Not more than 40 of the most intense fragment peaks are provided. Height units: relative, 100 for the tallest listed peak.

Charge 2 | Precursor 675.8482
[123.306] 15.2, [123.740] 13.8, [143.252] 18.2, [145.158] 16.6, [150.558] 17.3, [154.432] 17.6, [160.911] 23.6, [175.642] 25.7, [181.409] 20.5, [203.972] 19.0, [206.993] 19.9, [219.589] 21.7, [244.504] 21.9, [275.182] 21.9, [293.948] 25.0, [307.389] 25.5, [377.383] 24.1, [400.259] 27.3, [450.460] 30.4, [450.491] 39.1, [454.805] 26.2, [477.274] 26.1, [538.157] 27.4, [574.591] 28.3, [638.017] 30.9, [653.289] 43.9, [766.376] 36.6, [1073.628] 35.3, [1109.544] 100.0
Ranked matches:
1. QLLETIFESDR, probable
Modifications: none
Chemical formula: C59H95N15O21
Calculated mass: 1349.6827 Da
Precursor error: -0.6 ppm
Explained intensity: 23%
Bond coverage: 3 of 10
Residues the ladder does not order: Q1-L2, L3-T5, F7-R11
What each peak is:
- 653.289: y5
- 766.376: y6 +I
- 1109.544: y9 +LET

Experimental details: Sampled organism(s): Arabidopsis thaliana. The sample: strain: Col-0; extract: anti-YFP co-immunoprecipitate. The protein sample was treated with trypsin for digestion. Acquired on Q Exactive. Note that fragments of known charge are reported as if singly charged.